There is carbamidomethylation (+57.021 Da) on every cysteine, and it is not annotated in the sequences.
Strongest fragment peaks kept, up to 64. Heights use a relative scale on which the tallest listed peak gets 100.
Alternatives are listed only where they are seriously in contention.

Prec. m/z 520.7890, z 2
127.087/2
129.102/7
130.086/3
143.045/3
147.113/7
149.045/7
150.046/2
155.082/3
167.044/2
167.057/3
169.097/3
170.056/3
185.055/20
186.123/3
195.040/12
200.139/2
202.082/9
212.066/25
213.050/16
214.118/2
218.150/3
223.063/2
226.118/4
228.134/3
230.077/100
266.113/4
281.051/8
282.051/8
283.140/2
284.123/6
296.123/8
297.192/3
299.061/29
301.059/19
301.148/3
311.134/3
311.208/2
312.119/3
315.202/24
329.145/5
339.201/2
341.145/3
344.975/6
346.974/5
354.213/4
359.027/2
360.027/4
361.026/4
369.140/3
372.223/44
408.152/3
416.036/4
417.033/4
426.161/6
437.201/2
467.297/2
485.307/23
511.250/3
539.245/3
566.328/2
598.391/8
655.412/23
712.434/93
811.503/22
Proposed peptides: {"NN(+0.98)VGGLLGPAK": 0.85, "N(+0.98)NVGGLLGPAK": 0.15}
Too few site-determining ions to place the modification firmly.
Calculated mass: 1039.5662 Da | Precursor error: -2.7 ppm | Intensity explained: 71% | Measured neutral mass: 1039.563 Da | Residues whose order the peaks leave open: N1-N2
Ions assigned for the first candidate: {"230.077": "b2", "712.434": "y8", "372.223": "y4", "212.066": "b2-H2O", "315.202": "y3", "655.412": "y7", "485.307": "y5", "811.503": "y9", "213.050": "b2-NH3", "202.082": "a2", "598.391": "y6", "129.102": "y1-H2O", "147.113": "y1", "426.161": "b5-NH3", "329.145": "b3", "354.213": "y4-H2O", "226.118": "int. GPA", "539.245": "b6-NH3", "228.134": "int. GGL", "169.097": "int. PA", "218.150": "y2", "130.086": "y1-NH3", "297.192": "y3-H2O", "301.148": "a3", "312.119": "b3-NH3", "155.082": "int. GP", "369.140": "b4-NH3", "311.134": "b3-H2O", "127.087": "int. GP-CO", "200.139": "y2-H2O", "214.118": "int. VGG", "339.201": "int. LGPA"}

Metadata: This sample is of Homo sapiens origin. The proteins were cleaved with trypsin. Precursor fragmentation: HCD.